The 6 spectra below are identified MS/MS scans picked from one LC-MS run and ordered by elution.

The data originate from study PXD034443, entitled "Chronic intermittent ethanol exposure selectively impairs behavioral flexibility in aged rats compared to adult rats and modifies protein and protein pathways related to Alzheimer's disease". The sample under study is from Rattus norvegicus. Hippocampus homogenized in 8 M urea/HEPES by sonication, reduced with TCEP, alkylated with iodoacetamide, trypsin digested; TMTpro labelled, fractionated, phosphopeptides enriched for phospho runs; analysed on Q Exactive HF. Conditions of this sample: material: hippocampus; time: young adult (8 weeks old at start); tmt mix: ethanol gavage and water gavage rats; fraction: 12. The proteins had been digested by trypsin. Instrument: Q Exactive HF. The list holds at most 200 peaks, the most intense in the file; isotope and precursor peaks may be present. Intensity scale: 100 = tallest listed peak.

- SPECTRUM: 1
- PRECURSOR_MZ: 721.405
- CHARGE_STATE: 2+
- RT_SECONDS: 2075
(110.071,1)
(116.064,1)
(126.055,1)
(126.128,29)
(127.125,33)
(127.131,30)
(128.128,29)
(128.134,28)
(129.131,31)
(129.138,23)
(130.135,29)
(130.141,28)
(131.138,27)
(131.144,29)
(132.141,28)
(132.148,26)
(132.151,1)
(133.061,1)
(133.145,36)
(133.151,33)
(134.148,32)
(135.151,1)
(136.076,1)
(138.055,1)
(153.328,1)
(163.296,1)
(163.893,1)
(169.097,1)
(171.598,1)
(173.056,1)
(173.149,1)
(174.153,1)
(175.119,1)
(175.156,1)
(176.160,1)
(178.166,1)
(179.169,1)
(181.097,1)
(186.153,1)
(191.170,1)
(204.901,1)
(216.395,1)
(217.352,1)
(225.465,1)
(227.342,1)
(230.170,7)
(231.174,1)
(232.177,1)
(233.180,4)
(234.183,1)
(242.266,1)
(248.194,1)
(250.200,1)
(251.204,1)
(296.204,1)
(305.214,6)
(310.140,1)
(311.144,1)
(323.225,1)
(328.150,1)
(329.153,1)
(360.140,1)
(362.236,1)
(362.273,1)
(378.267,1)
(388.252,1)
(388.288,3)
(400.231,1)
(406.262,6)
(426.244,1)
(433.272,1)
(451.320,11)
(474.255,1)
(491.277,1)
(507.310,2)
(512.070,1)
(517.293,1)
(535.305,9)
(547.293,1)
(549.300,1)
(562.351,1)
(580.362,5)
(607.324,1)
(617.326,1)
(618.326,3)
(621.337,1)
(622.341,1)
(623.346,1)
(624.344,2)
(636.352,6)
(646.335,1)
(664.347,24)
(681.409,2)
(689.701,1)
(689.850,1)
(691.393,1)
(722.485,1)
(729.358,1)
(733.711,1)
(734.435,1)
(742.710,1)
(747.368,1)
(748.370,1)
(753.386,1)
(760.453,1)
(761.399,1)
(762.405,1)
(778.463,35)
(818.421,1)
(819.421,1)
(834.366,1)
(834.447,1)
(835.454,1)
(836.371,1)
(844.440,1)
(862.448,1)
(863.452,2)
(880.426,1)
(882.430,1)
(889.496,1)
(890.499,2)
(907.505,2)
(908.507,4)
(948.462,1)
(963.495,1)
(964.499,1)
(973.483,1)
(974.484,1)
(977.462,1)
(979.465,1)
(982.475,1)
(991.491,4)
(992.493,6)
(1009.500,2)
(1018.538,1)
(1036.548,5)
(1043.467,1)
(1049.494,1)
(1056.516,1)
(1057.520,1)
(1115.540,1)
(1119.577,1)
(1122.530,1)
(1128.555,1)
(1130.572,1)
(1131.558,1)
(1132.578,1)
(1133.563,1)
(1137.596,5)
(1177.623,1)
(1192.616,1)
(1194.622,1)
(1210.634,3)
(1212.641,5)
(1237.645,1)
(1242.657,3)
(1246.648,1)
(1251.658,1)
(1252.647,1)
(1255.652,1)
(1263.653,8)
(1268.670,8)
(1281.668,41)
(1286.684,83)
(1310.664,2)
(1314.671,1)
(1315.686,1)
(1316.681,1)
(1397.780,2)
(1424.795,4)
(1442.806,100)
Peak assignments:
ion	m/z
reporter ion	126.128
reporter ion	127.125
reporter ion	127.131
reporter ion	128.128
reporter ion	128.134
reporter ion	129.131
reporter ion	129.138
reporter ion	130.135
reporter ion	130.141
reporter ion	131.138
reporter ion	131.144
reporter ion	132.141
reporter ion	132.148
reporter ion	132.151
reporter ion	133.145
reporter ion	133.151
reporter ion	134.148
reporter ion	135.151
whole tag	305.214
int EPT-H2O	310.140
int EPT	328.150
a1	378.267
b1	406.262
y1	451.320
a2	507.310
b2-H2O	517.293
b2	535.305
y2-H2O	562.351
y2	580.362
a3	636.352
b3-H2O	646.335
b3	664.347
y3	681.409
y4-H2O	760.453
b4	761.399
y4	778.463
a5	834.447
b5-H2O	844.440
b5	862.448
y5-H2O	889.496
y5	907.505
a6	963.495
b6-H2O	973.483
b6	991.491
y6-H2O	1018.538
y6	1036.548
Sequence: (+304.21)-TEEPTEK(+304.21) [99%]

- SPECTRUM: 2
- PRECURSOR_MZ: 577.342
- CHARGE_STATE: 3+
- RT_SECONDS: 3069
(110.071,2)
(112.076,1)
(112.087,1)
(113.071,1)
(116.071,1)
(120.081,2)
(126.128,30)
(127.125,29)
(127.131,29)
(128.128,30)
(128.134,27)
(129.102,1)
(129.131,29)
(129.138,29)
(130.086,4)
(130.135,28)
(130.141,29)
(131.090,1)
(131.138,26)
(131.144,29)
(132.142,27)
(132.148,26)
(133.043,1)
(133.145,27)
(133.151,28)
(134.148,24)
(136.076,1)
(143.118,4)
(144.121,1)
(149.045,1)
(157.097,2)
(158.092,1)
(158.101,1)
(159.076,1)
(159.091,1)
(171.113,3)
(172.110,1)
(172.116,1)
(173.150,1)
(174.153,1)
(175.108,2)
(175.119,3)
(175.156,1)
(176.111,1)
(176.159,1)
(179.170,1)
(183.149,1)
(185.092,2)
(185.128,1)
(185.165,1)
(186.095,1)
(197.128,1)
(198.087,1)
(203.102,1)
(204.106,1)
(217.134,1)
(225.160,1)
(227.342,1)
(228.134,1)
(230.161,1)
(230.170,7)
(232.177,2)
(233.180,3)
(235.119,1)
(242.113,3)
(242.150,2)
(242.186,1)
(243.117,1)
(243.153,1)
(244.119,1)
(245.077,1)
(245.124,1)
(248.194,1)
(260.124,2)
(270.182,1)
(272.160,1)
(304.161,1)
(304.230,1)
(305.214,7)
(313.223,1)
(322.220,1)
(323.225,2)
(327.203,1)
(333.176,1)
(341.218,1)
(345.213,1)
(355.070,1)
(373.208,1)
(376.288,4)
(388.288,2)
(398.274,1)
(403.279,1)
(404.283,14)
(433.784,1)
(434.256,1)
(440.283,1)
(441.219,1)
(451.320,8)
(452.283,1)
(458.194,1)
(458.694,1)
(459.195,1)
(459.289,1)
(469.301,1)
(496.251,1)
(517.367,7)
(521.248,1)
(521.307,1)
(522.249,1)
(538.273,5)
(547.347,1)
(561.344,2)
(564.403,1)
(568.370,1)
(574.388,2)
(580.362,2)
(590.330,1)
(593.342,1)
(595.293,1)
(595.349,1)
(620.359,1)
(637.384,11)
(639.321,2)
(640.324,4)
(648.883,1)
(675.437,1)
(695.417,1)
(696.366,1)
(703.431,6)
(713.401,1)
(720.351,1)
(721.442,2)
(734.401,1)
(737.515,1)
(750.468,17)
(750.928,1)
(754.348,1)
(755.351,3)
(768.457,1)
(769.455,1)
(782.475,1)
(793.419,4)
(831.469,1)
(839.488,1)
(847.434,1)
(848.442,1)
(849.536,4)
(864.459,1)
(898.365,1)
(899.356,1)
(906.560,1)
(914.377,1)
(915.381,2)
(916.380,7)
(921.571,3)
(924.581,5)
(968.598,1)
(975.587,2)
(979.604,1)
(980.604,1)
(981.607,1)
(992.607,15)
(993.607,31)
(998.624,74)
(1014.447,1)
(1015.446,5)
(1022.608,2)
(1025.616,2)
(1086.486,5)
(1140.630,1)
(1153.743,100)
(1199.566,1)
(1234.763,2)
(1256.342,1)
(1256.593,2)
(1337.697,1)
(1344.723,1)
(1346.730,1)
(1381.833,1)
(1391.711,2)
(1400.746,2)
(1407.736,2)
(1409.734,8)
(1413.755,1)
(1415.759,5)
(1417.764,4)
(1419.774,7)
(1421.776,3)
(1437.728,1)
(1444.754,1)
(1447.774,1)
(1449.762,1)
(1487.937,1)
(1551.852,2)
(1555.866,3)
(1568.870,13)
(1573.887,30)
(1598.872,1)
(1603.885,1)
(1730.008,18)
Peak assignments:
ion	m/z
immonium R-NH3	112.087
immonium F	120.081
reporter ion	126.128
reporter ion	127.125
reporter ion	127.131
reporter ion	128.128
reporter ion	128.134
reporter ion	129.131
reporter ion	129.138
reporter ion	130.135
reporter ion	130.141
reporter ion	131.138
reporter ion	131.144
reporter ion	132.142
reporter ion	132.148
reporter ion	133.145
reporter ion	133.151
reporter ion	134.148
y1-NH3	158.092
y1	175.119
y2-NH3	245.124
whole tag	305.214
b2(2+)	433.784
b1	434.256
b3(2+)	469.301
y4	496.251
b5(2+)	561.344
y9(2+)	648.883
y6	696.366
y7	793.419
y8-NH3	847.434
b2-NH3	849.536
y8	864.459
b6	1234.763
b7	1381.833
prec	1730.008
Sequence: (+304.21)-EK(+304.21)APSLFSSR [90%]

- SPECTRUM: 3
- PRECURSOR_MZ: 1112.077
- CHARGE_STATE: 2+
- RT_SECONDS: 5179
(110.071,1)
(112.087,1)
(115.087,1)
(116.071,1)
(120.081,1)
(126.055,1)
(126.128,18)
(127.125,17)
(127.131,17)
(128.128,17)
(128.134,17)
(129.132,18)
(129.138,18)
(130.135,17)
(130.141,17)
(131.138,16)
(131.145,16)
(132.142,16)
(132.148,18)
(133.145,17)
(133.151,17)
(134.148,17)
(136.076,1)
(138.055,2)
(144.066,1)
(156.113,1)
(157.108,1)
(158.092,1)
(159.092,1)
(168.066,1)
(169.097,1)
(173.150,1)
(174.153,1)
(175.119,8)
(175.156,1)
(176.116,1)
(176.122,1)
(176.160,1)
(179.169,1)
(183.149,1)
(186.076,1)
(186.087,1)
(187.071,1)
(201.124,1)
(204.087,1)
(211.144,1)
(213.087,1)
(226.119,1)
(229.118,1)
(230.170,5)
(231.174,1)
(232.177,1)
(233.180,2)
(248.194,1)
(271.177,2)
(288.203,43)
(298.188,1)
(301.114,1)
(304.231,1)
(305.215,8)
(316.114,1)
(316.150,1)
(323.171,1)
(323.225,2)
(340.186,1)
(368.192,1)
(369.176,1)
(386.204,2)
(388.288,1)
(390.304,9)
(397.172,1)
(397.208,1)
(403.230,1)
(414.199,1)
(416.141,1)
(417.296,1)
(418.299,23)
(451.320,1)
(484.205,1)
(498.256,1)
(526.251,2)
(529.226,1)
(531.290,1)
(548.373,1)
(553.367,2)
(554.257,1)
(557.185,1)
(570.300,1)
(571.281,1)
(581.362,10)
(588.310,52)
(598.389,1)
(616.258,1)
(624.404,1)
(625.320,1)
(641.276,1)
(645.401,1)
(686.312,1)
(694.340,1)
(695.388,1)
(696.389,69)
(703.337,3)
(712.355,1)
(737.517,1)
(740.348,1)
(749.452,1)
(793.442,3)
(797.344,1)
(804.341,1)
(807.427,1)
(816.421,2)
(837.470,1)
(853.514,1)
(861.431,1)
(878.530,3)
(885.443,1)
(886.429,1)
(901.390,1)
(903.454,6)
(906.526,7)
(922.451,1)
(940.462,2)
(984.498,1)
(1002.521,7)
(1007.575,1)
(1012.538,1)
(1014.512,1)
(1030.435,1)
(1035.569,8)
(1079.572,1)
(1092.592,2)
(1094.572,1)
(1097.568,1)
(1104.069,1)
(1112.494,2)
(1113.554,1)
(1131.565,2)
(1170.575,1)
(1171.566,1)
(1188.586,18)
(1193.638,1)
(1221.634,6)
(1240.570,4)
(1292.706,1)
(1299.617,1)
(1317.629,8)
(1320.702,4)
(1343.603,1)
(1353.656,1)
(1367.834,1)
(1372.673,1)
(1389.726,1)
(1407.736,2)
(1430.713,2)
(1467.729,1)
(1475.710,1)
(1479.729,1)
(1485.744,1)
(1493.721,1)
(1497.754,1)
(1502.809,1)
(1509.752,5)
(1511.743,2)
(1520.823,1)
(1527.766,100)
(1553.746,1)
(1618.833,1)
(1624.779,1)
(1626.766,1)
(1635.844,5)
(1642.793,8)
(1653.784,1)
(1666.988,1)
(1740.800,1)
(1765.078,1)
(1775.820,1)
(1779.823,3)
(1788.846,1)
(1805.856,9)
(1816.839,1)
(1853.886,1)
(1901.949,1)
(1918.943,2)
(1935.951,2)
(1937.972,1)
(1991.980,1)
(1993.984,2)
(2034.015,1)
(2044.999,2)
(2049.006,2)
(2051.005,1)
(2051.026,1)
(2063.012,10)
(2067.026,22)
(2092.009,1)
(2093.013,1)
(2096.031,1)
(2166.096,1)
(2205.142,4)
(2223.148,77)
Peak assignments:
ion	m/z
immonium R-NH3	112.087
reporter ion	126.128
reporter ion	127.125
reporter ion	127.131
reporter ion	128.128
reporter ion	128.134
reporter ion	129.132
reporter ion	129.138
reporter ion	130.135
reporter ion	130.141
reporter ion	131.138
reporter ion	131.145
reporter ion	132.142
reporter ion	132.148
reporter ion	133.145
reporter ion	133.151
reporter ion	134.148
immonium Y	136.076
y1-H2O	157.108
y1-NH3	158.092
y1	175.119
y1 iso1	176.122
int PI-CO	183.149
int GQ	186.087
int EG	187.071
int SI	201.124
int PI	211.144
int DP	213.087
int EV	229.118
y2-NH3	271.177
y2	288.203
int DGQ	301.114
whole tag	305.215
int EGE	316.114
int EVS	316.150
int PIE	340.186
y3-NH3	386.204
a1	390.304
int PIEG	397.208
y3	403.230
int IDGQ	414.199
int DGQD	416.141
b1	418.299
int PIEGE	526.251
y4	531.290
a2	553.367
y5-H2O	570.300
y5-NH3	571.281
b2	581.362
y5	588.310
int PIEGEV	625.320
y6-NH3	686.312
b3	696.389
y6	703.337
b4	793.442
y7	816.421
a5	878.530
y8-H2O	885.443
y8-NH3	886.429
y8	903.454
b5	906.526
y9	1002.521
a6	1007.575
b6	1035.569
b7	1092.592
y10	1131.565
y11-H2O	1170.575
y11-NH3	1171.566
y11	1188.586
a8	1193.638
b8	1221.634
a9	1292.706
y12-H2O	1299.617
y12	1317.629
b9	1320.702
b10-H2O	1389.726
b10	1407.736
y13	1430.713
b11-H2O	1502.809
y14-H2O	1509.752
b11	1520.823
y14	1527.766
y15-H2O	1624.779
b12	1635.844
y15	1642.793
y16	1805.856
b15	1935.951
prec	2223.148
Sequence: (+304.21)-LYDPIEGEVSIDGQDIR [99%]

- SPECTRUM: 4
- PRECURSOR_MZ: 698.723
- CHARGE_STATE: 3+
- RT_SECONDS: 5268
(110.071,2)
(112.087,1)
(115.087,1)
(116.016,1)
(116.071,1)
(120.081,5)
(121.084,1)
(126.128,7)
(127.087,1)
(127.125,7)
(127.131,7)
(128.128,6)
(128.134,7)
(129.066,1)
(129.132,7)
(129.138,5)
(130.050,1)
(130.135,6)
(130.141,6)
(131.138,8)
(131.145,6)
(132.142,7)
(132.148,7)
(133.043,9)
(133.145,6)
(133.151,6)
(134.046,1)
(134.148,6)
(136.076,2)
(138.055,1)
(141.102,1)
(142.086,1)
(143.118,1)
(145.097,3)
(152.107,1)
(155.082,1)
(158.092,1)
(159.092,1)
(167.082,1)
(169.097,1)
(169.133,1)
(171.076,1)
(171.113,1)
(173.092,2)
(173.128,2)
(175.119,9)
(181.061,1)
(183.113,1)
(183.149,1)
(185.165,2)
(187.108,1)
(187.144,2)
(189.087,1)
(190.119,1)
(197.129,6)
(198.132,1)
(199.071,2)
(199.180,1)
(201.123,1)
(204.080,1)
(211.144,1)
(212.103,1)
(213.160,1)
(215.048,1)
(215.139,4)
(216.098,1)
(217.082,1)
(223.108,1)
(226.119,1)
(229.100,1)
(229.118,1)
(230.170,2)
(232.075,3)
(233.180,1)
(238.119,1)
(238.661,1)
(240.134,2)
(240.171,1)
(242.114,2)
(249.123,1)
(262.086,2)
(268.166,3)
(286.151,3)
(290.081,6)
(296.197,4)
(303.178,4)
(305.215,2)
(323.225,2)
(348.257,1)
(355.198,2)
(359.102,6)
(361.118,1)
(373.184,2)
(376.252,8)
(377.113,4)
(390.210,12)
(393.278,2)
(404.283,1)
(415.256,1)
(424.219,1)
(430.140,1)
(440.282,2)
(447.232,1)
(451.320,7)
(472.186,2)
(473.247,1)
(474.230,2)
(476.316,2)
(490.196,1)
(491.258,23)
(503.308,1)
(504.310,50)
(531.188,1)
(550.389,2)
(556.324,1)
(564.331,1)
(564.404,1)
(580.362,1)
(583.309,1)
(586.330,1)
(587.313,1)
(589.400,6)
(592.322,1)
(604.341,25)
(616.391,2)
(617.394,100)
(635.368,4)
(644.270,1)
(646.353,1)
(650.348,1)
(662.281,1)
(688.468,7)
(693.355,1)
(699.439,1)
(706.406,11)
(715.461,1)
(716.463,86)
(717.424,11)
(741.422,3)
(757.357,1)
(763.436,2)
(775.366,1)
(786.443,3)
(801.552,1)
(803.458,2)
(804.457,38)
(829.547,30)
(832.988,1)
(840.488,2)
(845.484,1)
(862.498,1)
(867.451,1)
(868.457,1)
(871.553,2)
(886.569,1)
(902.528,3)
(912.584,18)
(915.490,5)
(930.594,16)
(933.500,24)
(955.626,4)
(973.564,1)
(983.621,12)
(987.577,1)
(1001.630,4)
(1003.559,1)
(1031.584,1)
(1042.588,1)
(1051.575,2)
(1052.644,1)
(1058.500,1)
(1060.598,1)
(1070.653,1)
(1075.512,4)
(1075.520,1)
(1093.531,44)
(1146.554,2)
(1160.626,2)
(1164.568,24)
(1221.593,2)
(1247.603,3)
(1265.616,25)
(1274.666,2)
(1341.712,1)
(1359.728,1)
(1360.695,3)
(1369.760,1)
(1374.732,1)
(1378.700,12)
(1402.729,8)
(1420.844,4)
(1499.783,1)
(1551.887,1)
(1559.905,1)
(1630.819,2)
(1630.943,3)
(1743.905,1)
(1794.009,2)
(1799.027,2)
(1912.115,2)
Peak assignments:
ion	m/z
immonium R-NH3	112.087
reporter ion	126.128
reporter ion	127.125
reporter ion	127.131
reporter ion	128.128
reporter ion	128.134
reporter ion	129.132
reporter ion	129.138
reporter ion	130.135
reporter ion	130.141
reporter ion	131.138
reporter ion	131.145
reporter ion	132.142
reporter ion	132.148
immonium C(cam)	133.043
reporter ion	133.145
reporter ion	133.151
immonium C(cam) iso1	134.046
reporter ion	134.148
int TA-CO	145.097
int TA-H2O	155.082
y1-NH3	158.092
int TS-H2O	171.076
int TA	173.092
int SL-CO	173.128
y1	175.119
int SL-H2O	183.113
int LV-CO	185.165
int LT-CO	187.144
int TS	189.087
int LT-H2O	197.129
int LT-H2O iso1	198.132
int ES-H2O	199.071
int SL	201.123
int AC(+57.02)-CO	204.080
int LV	213.160
int LT	215.139
int SQ	216.098
int ES	217.082
int AC(+57.02)	232.075
int C(+57.02)E-CO	262.086
y2-NH3	286.151
int C(+57.02)E	290.081
y2	303.178
whole tag	305.215
a1	348.257
int C(+57.02)ES-H2O	359.102
int AC(+57.02)E	361.118
y3-NH3	373.184
b1	376.252
int C(+57.02)ES	377.113
y3	390.210
int SLLT	415.256
y4-H2O	473.247
y4-NH3	474.230
a2	476.316
int C(+57.02)ESL	490.196
y4	491.258
b2	504.310
y5-H2O	586.330
y5-NH3	587.313
a3	589.400
y5	604.341
b3	617.394
a4	688.468
b4	716.463
y6	717.424
y7-H2O	786.443
a5	801.552
y7	804.457
b5	829.547
b6-H2O	912.584
y8-H2O	915.490
b6	930.594
y8	933.500
b7-H2O	983.621
b7	1001.630
y9-H2O	1075.512
y9	1093.531
y10-H2O	1146.554
y10	1164.568
y11-H2O	1247.603
y11	1265.616
b10-H2O	1359.728
y12	1378.700
Sequence: (+304.21)-AQLVLTAC(+57.02)ESLLTSQR [99%]

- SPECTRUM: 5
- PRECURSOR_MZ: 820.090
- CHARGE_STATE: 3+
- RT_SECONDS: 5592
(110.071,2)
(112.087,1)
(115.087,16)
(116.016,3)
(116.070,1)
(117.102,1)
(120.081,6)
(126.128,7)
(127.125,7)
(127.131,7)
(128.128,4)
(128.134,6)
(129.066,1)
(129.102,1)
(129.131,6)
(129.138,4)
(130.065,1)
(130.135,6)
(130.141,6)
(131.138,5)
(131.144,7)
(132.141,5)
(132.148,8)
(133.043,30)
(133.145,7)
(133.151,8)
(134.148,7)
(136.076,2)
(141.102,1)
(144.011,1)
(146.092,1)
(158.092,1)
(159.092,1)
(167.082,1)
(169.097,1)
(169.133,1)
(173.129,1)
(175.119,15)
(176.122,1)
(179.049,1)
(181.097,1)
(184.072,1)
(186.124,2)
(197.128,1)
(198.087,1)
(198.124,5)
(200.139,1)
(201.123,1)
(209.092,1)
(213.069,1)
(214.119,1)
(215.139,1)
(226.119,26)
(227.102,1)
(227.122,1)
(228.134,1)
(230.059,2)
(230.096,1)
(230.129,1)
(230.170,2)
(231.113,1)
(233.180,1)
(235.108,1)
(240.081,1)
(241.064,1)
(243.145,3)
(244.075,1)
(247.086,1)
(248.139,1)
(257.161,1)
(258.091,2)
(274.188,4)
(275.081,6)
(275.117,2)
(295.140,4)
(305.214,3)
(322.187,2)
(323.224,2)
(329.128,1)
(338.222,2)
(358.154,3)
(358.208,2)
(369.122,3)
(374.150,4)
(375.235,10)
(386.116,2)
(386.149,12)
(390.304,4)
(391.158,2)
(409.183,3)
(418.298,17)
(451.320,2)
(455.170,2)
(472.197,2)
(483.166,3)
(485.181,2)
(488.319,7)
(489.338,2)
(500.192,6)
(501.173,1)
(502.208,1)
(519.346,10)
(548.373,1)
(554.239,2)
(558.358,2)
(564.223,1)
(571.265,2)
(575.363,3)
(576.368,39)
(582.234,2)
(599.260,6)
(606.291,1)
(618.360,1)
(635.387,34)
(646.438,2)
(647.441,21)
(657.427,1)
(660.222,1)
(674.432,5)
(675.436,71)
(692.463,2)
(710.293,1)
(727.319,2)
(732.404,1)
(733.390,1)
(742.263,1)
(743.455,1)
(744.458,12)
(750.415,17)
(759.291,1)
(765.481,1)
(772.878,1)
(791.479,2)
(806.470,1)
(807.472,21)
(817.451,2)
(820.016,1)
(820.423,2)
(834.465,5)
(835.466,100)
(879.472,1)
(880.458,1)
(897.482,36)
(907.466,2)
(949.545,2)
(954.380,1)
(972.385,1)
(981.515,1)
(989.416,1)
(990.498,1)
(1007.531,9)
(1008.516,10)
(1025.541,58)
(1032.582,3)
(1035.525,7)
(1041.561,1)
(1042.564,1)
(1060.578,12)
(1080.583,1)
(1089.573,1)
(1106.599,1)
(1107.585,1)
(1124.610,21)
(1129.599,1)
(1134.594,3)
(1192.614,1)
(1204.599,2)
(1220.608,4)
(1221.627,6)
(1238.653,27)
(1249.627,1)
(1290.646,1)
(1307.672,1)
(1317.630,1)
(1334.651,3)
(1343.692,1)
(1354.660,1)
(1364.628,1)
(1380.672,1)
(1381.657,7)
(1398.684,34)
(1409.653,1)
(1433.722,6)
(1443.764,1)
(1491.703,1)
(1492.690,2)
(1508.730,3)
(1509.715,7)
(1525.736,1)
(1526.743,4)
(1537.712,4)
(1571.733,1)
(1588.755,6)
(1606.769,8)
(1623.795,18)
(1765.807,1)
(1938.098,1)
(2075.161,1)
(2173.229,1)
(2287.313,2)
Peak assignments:
ion	m/z
immonium R-NH3	112.087
immonium F	120.081
reporter ion	126.128
reporter ion	127.125
reporter ion	127.131
reporter ion	128.128
reporter ion	128.134
reporter ion	129.131
reporter ion	129.138
reporter ion	130.135
reporter ion	130.141
reporter ion	131.138
reporter ion	131.144
reporter ion	132.141
reporter ion	132.148
immonium C(cam)	133.043
reporter ion	133.145
reporter ion	133.151
reporter ion	134.148
y1-NH3	158.092
int TV-CO	173.129
y1	175.119
y1 iso1	176.122
int NV-CO	186.124
int LT-H2O	197.128
int PQ-CO	198.124
int VQ-CO	200.139
int TV	201.123
int NV	214.119
int LT	215.139
int PQ	226.119
int PQ iso1	227.122
int VQ	228.134
int C(+57.02)P-CO	230.096
int C(+57.02)N-CO	247.086
y2-NH3	257.161
int C(+57.02)P	258.091
y2	274.188
int C(+57.02)N	275.081
whole tag	305.214
y3-NH3	358.208
int C(+57.02)NV	374.150
y3	375.235
int C(+57.02)PQ	386.149
a1	390.304
b1	418.298
y4	488.319
int PQC(+57.02)N	500.192
int QC(+57.02)NV	502.208
b2	519.346
a3	548.373
b3-H2O	558.358
b3	576.368
int PQC(+57.02)NV	599.260
y5-NH3	618.360
y5	635.387
a4	647.441
b4-H2O	657.427
b4	675.436
int PQC(+57.02)NVQ	727.319
y6-H2O	732.404
y6-NH3	733.390
y6	750.415
a5	807.472
b5-H2O	817.451
b5	835.466
y7-H2O	879.472
y7-NH3	880.458
y7	897.482
y8-H2O	1007.531
y8-NH3	1008.516
y8	1025.541
a7	1032.582
b7	1060.578
y9-H2O	1106.599
y9-NH3	1107.585
y9	1124.610
a8	1192.614
b8	1220.608
y10-NH3	1221.627
y10	1238.653
b9-NH3	1317.630
b9	1334.651
y11-H2O	1380.672
y11-NH3	1381.657
y11	1398.684
b10	1433.722
y12-H2O	1508.730
y12-NH3	1509.715
y12	1526.743
y13-NH3	1606.769
y13	1623.795
y14-H2O	1765.807
Sequence: (+304.21)-LTGVC(+57.02)PQC(+57.02)NVQFDFLTVR [99%]

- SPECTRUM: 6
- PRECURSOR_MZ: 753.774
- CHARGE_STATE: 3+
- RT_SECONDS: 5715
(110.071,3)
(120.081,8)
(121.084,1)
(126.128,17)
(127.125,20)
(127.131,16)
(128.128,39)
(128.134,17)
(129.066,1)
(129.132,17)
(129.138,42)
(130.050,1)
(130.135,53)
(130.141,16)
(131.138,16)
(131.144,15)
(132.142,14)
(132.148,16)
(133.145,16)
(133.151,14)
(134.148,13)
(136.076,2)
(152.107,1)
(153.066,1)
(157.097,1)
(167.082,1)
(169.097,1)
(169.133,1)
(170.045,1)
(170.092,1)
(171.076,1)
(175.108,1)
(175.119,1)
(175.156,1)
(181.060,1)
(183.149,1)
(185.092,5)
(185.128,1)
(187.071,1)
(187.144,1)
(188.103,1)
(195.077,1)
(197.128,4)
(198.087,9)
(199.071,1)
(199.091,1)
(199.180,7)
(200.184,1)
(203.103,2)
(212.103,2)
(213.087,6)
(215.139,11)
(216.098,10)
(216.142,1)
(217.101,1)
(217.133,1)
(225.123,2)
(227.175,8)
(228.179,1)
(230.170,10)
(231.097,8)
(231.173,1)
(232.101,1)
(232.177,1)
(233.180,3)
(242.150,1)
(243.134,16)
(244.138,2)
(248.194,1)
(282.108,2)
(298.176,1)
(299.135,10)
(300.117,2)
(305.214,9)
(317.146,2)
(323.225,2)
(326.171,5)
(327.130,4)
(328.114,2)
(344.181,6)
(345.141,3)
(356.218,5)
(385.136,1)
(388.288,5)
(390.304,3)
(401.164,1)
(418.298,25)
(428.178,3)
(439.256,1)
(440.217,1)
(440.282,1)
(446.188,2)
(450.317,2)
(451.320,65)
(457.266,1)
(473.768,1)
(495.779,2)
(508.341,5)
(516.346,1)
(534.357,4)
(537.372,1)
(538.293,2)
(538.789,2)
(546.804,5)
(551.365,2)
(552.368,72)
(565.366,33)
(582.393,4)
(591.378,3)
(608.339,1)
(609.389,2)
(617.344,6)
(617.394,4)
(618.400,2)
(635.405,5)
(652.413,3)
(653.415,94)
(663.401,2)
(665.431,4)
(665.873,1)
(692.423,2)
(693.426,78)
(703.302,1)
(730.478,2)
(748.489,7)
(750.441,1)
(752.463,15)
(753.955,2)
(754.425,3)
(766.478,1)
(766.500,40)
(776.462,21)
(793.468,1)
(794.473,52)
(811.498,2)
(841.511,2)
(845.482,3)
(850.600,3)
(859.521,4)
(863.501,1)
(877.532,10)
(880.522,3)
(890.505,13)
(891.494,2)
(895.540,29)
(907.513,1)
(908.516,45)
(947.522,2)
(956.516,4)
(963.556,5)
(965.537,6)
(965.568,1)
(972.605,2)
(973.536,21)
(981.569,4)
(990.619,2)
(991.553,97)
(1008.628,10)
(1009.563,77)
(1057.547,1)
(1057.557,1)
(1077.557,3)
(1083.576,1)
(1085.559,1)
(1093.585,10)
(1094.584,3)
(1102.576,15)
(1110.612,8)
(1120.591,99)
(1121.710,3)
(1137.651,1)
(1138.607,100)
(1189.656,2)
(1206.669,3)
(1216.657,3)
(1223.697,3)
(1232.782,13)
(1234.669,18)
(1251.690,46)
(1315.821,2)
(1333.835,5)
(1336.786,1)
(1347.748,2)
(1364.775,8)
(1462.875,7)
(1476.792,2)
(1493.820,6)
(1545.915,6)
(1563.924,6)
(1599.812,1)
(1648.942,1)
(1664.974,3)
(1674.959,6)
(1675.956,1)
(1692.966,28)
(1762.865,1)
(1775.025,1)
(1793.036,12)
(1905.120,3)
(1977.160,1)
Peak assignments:
ion	m/z
immonium F	120.081
immonium F iso1	121.084
reporter ion	126.128
reporter ion	127.125
reporter ion	127.131
reporter ion	128.128
reporter ion	128.134
reporter ion	129.132
reporter ion	129.138
reporter ion	130.135
reporter ion	130.141
reporter ion	131.138
reporter ion	131.144
reporter ion	132.142
reporter ion	132.148
reporter ion	133.145
reporter ion	133.151
reporter ion	134.148
int TT-CO	175.108
int TT-H2O	185.092
int LT-CO	187.144
int TN-CO	188.103
int LT-H2O	197.128
int TN-H2O	198.087
int TN-H2O iso1	199.091
int LL-CO	199.180
int LL-CO iso1	200.184
int TT	203.103
int TE-H2O	213.087
int LT	215.139
int TN	216.098
int LT iso1	216.142
int TN iso1	217.101
int EL-H2O	225.123
int LL	227.175
int LL iso1	228.179
int TE	231.097
int TE iso1	232.101
int EL	243.134
int EL iso1	244.138
int TNT-H2O	299.135
whole tag	305.214
int TNT	317.146
int TEL-H2O	326.171
int NTE-H2O	327.130
int TEL	344.181
int NTE	345.141
int ELL	356.218
a1	390.304
b1	418.298
int TNTE	446.188
y1	451.320
int TELL	457.266
y2-H2O	534.357
a2	537.372
y2	552.368
b2	565.366
y3-H2O	635.405
y3	653.415
a3	665.431
b3	693.426
y4-H2O	748.489
a4	766.478
y4	766.500
b4-H2O	776.462
b4	794.473
y5-H2O	877.532
a5	880.522
b5-H2O	890.505
b5-NH3	891.494
y5	895.540
b5	908.516
a6	981.569
y6-H2O	990.619
b6-H2O	991.553
y6	1008.628
b6	1009.563
a7	1110.612
b7-H2O	1120.591
y7	1121.710
b7	1138.607
a8	1223.697
b8-NH3	1234.669
b8	1251.690
a9	1336.786
b9-NH3	1347.748
b9	1364.775
b10-NH3	1476.792
b10	1493.820
Sequence: (+304.21)-LFQTNTELLELTTK(+304.21) [99%]